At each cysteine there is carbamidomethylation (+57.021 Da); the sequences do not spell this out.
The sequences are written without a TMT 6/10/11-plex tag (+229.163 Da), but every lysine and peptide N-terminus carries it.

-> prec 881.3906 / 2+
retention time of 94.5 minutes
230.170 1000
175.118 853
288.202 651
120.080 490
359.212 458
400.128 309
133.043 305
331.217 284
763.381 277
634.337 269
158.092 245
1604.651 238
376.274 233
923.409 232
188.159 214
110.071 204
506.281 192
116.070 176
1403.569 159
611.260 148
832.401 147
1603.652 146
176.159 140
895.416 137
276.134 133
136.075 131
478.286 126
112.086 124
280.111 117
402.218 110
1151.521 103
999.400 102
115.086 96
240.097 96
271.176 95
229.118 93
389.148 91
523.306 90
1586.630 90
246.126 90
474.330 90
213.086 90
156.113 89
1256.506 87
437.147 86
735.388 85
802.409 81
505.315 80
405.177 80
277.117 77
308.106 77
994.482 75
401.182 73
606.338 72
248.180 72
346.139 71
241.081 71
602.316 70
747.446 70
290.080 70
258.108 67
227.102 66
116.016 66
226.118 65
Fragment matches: cleaved tag = 230.170; y1+ = 175.118; Imm-F = 120.080; b1+ = 359.212; Imm-C(cam) = 133.043; a1+ = 331.217; b4+ = 763.381; b3+ = 634.337; y1-NH3+ = 158.092; b5+ = 923.409; b2+ = 506.281; y10+ = 1403.569; y4+ = 611.260; a5+ = 895.416; a2+ = 478.286; Imm-R-NH3 = 112.086; b7+ = 1151.521; y7+ = 999.400; internal-ECV = 389.148; y9+ = 1256.506; internal-ECF = 437.147; a4+ = 735.388; internal-FQE = 405.177; a3+ = 606.338
Ranked matches:
* EFQECVECFER - 0.99
Mods: only the fixed ones | Formula: C72[13C]4H113N18[15N]O25S2 | Monoisotopic mass: 1760.7701 Da | Error: -2.0 ppm | Intensity explained: 54% | Backbone bonds with an ion: 7 of 10 | Protein's organism: Homo sapiens | Observed mass: 1760.767 Da | Residues whose order the peaks leave open: V6-E7, C8-E10

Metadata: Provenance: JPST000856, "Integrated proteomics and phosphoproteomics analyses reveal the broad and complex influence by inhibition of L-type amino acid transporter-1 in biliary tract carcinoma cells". The sample material stems from Homo sapiens. Sample details: strain: KKU-100; material: biliary tract cancer cells; extract: whole proteome. The peptides come from proteins digested with trypsin. MS instrument: Q Exactive.